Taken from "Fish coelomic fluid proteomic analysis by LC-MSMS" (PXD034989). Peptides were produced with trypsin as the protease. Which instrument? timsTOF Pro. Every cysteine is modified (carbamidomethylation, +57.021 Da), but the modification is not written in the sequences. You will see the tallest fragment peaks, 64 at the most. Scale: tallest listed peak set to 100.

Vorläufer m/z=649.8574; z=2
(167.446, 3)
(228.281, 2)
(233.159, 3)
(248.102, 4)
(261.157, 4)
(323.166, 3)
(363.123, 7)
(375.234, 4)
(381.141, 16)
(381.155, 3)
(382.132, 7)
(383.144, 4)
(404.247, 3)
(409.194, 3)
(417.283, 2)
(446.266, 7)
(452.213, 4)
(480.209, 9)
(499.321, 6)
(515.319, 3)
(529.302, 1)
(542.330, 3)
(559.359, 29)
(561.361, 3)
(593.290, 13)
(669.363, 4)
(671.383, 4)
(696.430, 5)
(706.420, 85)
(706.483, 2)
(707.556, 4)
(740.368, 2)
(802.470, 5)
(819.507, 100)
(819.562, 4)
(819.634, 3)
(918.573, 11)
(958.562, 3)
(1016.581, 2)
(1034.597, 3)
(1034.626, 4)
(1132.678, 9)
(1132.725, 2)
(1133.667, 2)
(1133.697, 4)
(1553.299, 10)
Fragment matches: y4+ at 446.266, a3+ at 452.213, b3+ at 480.209, y5-NH3+ at 542.330, y5+ at 559.359, b4+ at 593.290, y6+ at 706.420, b5+ at 740.368, y7-NH3+ at 802.470, y7+ at 819.507
Interpretation: RYCLFILSAR [highly likely, 85%]
Calculated monoisotopic mass: 1297.6965 Da; Mass error: +2.9 ppm; Source protein: glutamine synthetase (A0A8C1IN08); Measured neutral mass: 1297.700 Da